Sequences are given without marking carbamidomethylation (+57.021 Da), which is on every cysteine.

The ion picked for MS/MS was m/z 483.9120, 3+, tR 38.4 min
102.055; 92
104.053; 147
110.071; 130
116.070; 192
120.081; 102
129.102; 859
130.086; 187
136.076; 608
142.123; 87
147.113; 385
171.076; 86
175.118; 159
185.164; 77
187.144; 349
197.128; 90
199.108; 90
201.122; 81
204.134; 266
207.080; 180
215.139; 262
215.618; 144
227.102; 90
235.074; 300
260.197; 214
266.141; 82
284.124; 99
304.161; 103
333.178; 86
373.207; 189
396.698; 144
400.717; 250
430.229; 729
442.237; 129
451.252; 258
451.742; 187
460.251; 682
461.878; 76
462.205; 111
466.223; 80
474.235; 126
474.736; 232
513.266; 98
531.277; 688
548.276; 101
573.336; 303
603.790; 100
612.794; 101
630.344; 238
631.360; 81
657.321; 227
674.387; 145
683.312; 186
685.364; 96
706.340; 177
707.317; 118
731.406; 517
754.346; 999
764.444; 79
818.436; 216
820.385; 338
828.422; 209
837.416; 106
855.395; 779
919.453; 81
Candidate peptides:
  IKNGEDYVTPEGK (99%)
Modified residues: none
Formula: C63H100N16O23
Intensity explained: 35%
Bonds covered: 7 of 12
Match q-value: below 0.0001
Protein: Ribonuclease Z (rnz, A0A6N2WM32)
Location: 224-236
Protein's organism: Bacteroides intestinalis
Precursor neutral mass: 1448.714 Da
Interpreted peaks: 147.113 = y1+, 204.134 = y2+, 333.178 = y3+, 430.229 = y4+, 215.618 = y4++, 531.277 = y5+, 266.141 = y5++, 630.344 = y6+, 657.321 = b6+, 820.385 = b7+, 919.453 = b8+, 129.102 = y1-H2O+, 130.086 = y1-NH3+, 513.266 = y5-H2O+, 284.124 = internal PEG, 102.055 = E immonium, 136.076 = Y immonium
Likely interfering peptide: M[Oxidation]SGTIGVER [z=2] - 175.118 = y1+, 235.074 = b2+, 304.161 = y2+, 460.251 = y4+, 573.336 = y5+, 674.387 = y6+, 731.406 = y7+, 818.436 = y8+

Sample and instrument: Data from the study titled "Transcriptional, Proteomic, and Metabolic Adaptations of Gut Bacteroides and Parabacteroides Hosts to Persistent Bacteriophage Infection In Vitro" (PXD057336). Digestion protease: trypsin. Instrument: Orbitrap Exploris 480, HCD.